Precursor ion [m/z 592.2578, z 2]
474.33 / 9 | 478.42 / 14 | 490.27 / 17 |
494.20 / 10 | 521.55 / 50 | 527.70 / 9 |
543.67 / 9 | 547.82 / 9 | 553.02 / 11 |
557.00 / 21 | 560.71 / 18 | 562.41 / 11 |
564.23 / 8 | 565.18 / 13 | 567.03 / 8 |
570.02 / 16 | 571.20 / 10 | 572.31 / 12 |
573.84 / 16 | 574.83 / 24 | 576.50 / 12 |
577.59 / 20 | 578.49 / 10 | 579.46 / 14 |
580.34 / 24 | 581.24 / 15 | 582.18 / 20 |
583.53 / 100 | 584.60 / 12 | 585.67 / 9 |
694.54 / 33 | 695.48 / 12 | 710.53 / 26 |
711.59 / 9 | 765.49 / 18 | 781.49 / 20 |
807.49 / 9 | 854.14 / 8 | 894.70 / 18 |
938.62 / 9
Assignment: AAM[Oxidation]EASETMAR
Confidence: moderate
Also possible: AAMEASETM[Oxidation]AR (very low)
The doubt is over which residue is modified.
Annotation (best match): 478.42 (y4); 490.27 (b5); 521.55 (y9^2); 577.59 (b6); 578.49 (b6 13C); 583.53 (parent-H2O^2); 694.54 (y6); 695.48 (y6 13C); 765.49 (y7); 807.49 (b8); 894.70 (y8); 938.62 (b9)

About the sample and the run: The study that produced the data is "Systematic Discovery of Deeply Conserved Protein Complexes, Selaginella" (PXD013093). Biological source: Selaginella moellendorffii. Sample conditions: run type: fraction series; material: green tissue; extract: native protein extract, size exclusion chromatography; fraction: SEC fraction 23. For digestion, trypsin was used. The mass spectrometer used for acquisition was Orbitrap Fusion Lumos. The fragment scans are low resolution (about ±0.5 m/z).